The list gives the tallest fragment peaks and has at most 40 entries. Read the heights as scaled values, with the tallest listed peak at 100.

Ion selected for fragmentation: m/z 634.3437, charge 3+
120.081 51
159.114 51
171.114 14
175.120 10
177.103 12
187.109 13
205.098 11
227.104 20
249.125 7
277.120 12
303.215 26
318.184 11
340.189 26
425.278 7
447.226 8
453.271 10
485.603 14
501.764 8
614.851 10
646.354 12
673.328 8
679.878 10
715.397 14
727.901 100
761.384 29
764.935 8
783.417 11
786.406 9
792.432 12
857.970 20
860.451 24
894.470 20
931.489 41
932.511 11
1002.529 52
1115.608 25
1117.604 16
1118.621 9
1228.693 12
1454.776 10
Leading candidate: IGFEPELLAAVDEVN(+0.98)KR [near certain, 98%]
Mods: deamidation on N15 | Molecular formula: C85H137N21O28 | Calculated mass: 1899.9942 Da | Precursor mass error: +7.9 ppm | Share of listed intensity explained: 78% | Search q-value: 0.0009
Fragment ions: 120.08 -> Imm-F | 171.11 -> b2 | 175.12 -> y1 | 177.10 -> internal-GF-CO | 205.10 -> internal-GF | 227.10 -> internal-EP | 249.13 -> internal-FE-CO | 277.12 -> internal-FE | 303.22 -> y2 | 318.18 -> b3 | 340.19 -> internal-PEL | 447.23 -> b4 | 453.27 -> internal-PELL | 501.76 -> y9^2 | 614.85 -> y11^2 | 646.35 -> y5 | 673.33 -> b6 | 727.90 -> y13^2 | 761.38 -> y6 | 783.42 -> y14-H2O^2 | 786.41 -> b7 | 792.43 -> y14^2 | 860.45 -> y7 | 894.47 -> y16^2 | 931.49 -> y8 | 1002.53 -> y9 | 1115.61 -> y10 | 1228.69 -> y11 | 1454.78 -> y13

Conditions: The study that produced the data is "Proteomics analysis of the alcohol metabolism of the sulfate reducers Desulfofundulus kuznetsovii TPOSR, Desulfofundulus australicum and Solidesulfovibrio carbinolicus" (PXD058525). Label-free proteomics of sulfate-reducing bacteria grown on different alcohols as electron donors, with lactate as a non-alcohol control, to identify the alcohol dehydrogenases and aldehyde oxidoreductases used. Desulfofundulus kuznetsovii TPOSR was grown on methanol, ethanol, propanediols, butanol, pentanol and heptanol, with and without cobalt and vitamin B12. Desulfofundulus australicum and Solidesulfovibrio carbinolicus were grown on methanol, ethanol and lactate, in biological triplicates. Sample conditions: material: cells; genotype: wild type; treatment: electron donor: methanol; dose: 20 mM; medium: sulfate basal medium with cobalt and vitamin B12; time: mid-exponential phase. Digest: trypsin. MS/MS on Orbitrap Exploris 480, fragmentation by HCD.